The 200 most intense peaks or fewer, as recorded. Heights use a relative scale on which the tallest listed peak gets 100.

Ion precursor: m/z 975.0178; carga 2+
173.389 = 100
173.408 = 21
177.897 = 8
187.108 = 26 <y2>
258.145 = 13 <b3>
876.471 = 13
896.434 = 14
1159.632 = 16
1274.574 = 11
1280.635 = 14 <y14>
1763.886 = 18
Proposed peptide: AVSLLNAAAGNGIAHTMVAPA
Est. probability: 0.60
Close rivals: another sequence or form (0.40)
Measured neutral mass: 1948.021 Da

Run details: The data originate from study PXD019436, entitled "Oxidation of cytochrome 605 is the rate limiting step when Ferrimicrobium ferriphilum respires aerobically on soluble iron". Organism of origin: Ferrimicrobium acidiphilum DSM 19497. The sample: run type: fraction series; strain: DSM 19497; material: cells; fraction: basic reverse phase fraction 02. The digesting enzyme was trypsin. Fragmentation by HCD; spectra measured on Orbitrap Fusion.